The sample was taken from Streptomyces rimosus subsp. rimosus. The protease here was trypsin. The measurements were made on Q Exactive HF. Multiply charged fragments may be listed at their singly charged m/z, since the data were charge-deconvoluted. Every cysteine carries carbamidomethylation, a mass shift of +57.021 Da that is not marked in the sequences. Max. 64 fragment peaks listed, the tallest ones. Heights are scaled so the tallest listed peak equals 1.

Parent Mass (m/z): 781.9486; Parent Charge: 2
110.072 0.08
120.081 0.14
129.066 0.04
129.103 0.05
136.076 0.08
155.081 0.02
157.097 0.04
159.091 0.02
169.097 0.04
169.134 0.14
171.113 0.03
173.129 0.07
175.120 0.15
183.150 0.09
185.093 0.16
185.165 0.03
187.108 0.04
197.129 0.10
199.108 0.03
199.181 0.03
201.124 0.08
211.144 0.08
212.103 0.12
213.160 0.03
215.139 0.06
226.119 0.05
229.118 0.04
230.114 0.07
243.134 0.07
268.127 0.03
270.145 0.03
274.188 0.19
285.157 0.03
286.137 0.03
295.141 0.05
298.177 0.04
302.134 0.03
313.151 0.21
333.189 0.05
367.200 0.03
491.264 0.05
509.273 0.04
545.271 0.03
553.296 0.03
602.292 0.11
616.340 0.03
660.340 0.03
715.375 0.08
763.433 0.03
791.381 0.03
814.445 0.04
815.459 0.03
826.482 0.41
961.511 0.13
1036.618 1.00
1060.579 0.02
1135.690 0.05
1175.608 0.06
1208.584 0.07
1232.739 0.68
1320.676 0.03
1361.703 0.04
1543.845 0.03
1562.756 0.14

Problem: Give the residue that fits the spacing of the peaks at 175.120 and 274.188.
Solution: Peak-to-peak difference 99.068; matches valine (V), residue mass 99.068.

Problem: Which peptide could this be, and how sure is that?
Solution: GATTPVPLPLLNDVR
Assignment confidence: confident

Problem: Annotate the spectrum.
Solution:
129.066  b2
169.134  int PV-CO
171.113  int TP-CO
175.120  y1
183.150  int PL-CO
197.129  int PV
199.108  int TP
211.144  int PL
212.103  b3-H2O
230.114  b3
274.188  y2
298.177  int TPV
313.151  b4-H2O
509.273  b6-H2O
553.296  int PLLND
616.340  y5
826.482  y7
1036.618  y9
1135.690  y10
1232.739  y11

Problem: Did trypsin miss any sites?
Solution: Zero missed sites.

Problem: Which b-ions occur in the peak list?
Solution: b2 and b3.